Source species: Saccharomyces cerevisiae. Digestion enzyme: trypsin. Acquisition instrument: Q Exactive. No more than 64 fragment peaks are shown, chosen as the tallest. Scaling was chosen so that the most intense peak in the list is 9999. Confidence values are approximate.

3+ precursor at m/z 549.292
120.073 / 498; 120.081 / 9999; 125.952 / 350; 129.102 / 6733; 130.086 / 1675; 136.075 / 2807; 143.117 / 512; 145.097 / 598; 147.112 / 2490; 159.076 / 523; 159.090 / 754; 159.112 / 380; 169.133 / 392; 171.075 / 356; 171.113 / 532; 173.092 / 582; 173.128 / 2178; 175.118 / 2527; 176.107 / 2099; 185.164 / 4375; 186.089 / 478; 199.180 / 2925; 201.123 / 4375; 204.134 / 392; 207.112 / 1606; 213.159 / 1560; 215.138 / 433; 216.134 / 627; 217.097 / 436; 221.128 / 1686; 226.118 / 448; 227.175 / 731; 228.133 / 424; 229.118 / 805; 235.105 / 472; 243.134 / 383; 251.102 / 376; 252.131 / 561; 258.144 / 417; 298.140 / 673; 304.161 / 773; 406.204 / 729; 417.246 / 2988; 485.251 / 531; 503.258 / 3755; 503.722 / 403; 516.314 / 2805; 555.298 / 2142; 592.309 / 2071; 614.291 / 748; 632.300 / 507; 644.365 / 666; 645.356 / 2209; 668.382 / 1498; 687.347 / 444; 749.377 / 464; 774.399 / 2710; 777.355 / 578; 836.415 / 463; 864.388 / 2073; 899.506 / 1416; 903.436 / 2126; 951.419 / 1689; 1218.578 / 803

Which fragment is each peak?
y1 at 175.118, a2 at 185.164, b2 at 213.159, y2 at 304.161, y3 at 417.246, y4 at 516.314, b6 at 644.365, y5 at 645.356, y6 at 774.399, y7 at 903.436, y10 at 1218.578

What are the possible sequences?
LVSKDTVEEEVLER
Assignment confidence: firm, 99%